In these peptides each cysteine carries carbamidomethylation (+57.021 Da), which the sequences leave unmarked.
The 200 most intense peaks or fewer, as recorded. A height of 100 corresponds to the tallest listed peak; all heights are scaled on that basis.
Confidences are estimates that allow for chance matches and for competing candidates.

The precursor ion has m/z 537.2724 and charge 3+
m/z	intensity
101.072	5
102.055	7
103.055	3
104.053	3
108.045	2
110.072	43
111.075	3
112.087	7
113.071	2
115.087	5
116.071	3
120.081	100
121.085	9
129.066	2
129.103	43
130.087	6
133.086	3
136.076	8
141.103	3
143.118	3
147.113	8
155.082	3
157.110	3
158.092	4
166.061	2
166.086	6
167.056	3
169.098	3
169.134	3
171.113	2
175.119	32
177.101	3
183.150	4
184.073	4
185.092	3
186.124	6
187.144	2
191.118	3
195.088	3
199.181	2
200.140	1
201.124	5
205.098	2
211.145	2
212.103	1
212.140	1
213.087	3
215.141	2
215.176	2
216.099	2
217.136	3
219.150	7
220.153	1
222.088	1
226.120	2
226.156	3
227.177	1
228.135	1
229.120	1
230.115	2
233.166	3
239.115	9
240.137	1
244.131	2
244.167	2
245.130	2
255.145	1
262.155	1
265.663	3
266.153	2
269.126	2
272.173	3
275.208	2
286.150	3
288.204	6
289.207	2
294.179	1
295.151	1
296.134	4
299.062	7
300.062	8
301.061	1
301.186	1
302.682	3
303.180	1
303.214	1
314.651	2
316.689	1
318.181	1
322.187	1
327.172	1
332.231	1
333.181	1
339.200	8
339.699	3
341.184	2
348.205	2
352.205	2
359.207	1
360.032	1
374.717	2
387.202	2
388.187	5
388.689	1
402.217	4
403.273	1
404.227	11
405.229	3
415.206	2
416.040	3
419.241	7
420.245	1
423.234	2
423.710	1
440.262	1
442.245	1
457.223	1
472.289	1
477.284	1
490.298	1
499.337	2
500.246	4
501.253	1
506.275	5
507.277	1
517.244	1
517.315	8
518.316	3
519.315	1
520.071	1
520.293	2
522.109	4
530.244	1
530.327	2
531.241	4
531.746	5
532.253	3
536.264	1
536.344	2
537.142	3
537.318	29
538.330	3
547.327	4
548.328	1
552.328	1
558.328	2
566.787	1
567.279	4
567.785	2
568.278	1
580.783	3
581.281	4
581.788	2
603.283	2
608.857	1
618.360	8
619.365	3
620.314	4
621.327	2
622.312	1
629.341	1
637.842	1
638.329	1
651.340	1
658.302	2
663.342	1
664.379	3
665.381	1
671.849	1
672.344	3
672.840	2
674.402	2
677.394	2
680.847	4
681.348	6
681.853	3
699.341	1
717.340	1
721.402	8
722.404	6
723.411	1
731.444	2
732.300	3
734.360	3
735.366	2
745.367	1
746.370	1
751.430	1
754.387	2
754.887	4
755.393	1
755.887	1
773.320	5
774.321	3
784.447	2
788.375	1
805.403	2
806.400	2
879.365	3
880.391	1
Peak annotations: 102.055: E immonium, 120.081: F immonium, 121.085: F immonium 13C, 129.103: y1-H2O, 130.087: y1-NH3, 147.113: y1, 216.099: AGS internal, 226.120: b2-H2O, 244.131: b2, 275.208: y2, 332.231: y3, 403.273: y4, 472.289: y5-H2O, 490.298: y5, 547.327: y6, 548.328: y6 13C, 618.360: y7, 619.365: y7 13C, 731.444: y8, 732.300: b6, 879.365: b7
Best hit: KDETEEFIAGSAGKK
Confidence in the match: high
Modifications: none
Monoisotopic mass: 1608.7995 Da
Explained intensity: 27%
Bond coverage: 10 of 14
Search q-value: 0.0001
Source protein: Hyaluronan/mRNA-binding protein domain-containing protein (NCU00225, Q7RZY6)
Position in protein: 222-236
Taxon: Neurospora crassa
Observed mass: 1608.795 Da

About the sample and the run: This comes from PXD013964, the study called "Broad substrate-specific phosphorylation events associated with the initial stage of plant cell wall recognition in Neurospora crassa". Derived from Neurospora crassa. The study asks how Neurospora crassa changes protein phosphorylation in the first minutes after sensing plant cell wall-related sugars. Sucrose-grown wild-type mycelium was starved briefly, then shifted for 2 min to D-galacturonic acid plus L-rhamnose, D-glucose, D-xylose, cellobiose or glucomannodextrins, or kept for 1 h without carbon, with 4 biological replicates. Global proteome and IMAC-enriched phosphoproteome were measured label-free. Mycelia lysed, reduced, alkylated, trypsin digested, C18 desalted; 200 µg peptides enriched for phosphopeptides by Fe3+-NTA IMAC; label-free LC-MS/MS on Q Exactive (HF) for global and phospho-proteome. Enzymatic digestion was performed using trypsin.